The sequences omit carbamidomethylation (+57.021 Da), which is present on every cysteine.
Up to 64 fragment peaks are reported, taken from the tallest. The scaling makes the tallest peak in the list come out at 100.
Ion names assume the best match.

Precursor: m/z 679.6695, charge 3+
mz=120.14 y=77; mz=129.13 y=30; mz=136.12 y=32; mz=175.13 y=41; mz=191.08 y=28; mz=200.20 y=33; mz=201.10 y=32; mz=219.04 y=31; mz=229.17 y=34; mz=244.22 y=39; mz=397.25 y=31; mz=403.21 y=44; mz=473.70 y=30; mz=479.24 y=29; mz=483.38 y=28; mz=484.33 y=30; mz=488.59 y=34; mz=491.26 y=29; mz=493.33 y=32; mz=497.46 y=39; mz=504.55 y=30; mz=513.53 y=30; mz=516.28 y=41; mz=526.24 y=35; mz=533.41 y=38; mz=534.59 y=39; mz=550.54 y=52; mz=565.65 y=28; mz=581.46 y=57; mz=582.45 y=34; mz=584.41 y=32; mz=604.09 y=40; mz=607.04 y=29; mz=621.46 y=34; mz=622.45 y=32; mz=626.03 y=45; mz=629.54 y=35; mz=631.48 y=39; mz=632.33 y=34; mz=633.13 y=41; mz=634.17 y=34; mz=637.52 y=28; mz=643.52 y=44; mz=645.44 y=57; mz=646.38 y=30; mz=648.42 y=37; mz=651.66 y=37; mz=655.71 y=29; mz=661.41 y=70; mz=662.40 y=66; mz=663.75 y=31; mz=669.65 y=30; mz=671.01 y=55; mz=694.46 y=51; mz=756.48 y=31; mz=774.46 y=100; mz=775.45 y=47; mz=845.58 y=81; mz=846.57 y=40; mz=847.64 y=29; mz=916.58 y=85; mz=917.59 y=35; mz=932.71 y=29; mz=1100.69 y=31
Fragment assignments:
m/z 175.13: y1 +R
m/z 403.21: y3 +EV
m/z 516.28: y4 +L
m/z 645.44: y5 +E
m/z 774.46: y6 +E
m/z 845.58: y7 +A
m/z 916.58: y8 +A
m/z 219.04: b2 +FA
m/z 694.46: b6
m/z 497.46: b9^2 +VEA
m/z 191.08: a2
m/z 120.14: immonium F
m/z 646.38: y5 iso1
m/z 775.45: y6 iso1
m/z 846.57: y7 iso1
m/z 917.59: y8 iso1
Peptide candidates:
* FAAFEQVEAQAAEELEVR, 99%
Elemental formula: C90H137N23O31 | Precursor error: +0.8 ppm | Bond coverage: 10 of 17 | Source protein: Kinesin motor domain-containing protein (TGME49_201230, S8F9P8) | Residues: 775-792

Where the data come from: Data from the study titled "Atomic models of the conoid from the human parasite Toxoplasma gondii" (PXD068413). The sample was prepared from Toxoplasma gondii. Cleavage enzyme: trypsin. MS/MS acquired on Orbitrap Eclipse. Expect fragment mass errors of up to 0.5 m/z.